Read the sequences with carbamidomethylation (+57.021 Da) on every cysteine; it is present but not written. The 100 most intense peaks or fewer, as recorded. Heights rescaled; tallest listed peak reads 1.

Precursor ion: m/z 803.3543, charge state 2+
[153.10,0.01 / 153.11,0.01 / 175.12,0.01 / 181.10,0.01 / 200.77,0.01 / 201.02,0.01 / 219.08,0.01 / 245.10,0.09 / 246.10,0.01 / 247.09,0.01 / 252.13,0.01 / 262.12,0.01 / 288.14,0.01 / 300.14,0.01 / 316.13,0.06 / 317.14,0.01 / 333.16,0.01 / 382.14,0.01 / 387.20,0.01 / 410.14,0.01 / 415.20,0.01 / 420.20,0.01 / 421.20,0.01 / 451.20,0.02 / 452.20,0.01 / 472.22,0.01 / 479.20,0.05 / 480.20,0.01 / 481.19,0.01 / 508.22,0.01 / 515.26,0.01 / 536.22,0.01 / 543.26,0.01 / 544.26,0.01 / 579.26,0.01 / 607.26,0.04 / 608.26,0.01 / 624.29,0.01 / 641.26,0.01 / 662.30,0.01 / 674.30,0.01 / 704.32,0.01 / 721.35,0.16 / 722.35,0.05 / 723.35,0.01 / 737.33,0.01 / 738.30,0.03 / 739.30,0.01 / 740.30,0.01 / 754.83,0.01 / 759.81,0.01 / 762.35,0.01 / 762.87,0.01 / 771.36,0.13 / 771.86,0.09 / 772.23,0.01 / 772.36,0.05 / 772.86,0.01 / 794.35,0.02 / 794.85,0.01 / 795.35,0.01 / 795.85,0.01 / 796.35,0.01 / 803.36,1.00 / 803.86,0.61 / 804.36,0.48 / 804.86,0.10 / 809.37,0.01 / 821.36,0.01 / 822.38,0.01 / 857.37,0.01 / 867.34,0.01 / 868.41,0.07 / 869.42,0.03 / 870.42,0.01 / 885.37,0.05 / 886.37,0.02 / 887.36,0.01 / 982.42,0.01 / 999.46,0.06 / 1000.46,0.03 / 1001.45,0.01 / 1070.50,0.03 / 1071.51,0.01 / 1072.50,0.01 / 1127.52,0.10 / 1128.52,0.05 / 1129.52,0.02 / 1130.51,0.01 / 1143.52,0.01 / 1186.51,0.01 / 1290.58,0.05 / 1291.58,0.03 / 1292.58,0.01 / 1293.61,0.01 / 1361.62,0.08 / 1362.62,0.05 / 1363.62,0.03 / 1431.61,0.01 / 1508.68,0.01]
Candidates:
1) PM[+15.9949]AYGAMFPGFGGMR - 0.99
Monoisotopic mass: 1604.6938 Da
Explained intensity: 97%
Backbone bonds with an ion: 11 of 14
Source protein: Ameloblastin (AMBN, Q9NP70)
Organism: Homo sapiens
Precursor neutral mass: 1604.694 Da
Explained peaks: precursor++ at 803.36, precursor++ isotope at 803.86, precursor++ 2nd isotope at 804.36, y7 at 721.35, precursor-CH4SO++ at 771.36, y11 at 1127.52, precursor++ 3rd isotope at 804.86, b2 at 245.10, precursor-CH4SO++ isotope at 771.86, y13 at 1361.62, y8 at 868.41, y9 at 999.46, b3 at 316.13, b4 at 479.20, b8 at 885.37, y13 isotope at 1362.62, precursor-CH4SO++ 2nd isotope at 772.36, y7 isotope at 722.35, y11 isotope at 1128.52, y12 at 1290.58, b6 at 607.26, y8 isotope at 869.42, y12 isotope at 1291.58, b7 at 738.30, y13 2nd isotope at 1363.62, y10 at 1070.50, y9 isotope at 1000.46, a4 at 451.20, y11 2nd isotope at 1129.52, b8 isotope at 886.37, precursor-H2O++ at 794.35, y12 2nd isotope at 1292.58, b2-CH4SO at 181.10, y4 at 420.20, b5 at 536.22, precursor-CH4SO++ 3rd isotope at 772.86, y10 isotope at 1071.51, y7 2nd isotope at 723.35, b8-CH4SO at 821.36, b7 isotope at 739.30, b6 isotope at 608.26, b2 isotope at 246.10, b7-CH4SO at 674.30, precursor-H2O++ 2nd isotope at 795.35, precursor-H2O++ isotope at 794.85, a8 at 857.37, a6 at 579.26, y8 2nd isotope at 870.42, b4 isotope at 480.20, b6-CH4SO at 543.26, y14++ at 754.83, b3-CH4SO at 252.13, y6 at 624.29, b3 isotope at 317.14, b8 2nd isotope at 887.36, b11 at 1186.51, y1 at 175.12, precursor-H2O++ 3rd isotope at 795.85, y4 isotope at 421.20, a4 isotope at 452.20, a3 at 288.14, a5 at 508.22, b7 2nd isotope at 740.30, b5-CH4SO at 472.22, y11 3rd isotope at 1130.51, b4-CH4SO at 415.20, b9 at 982.42, b6-CH4SO isotope at 544.26, y7-NH3 at 704.32, int M[+15.9949]A at 219.08

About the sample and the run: Taxon: Homo sapiens. Fragmented using HCD.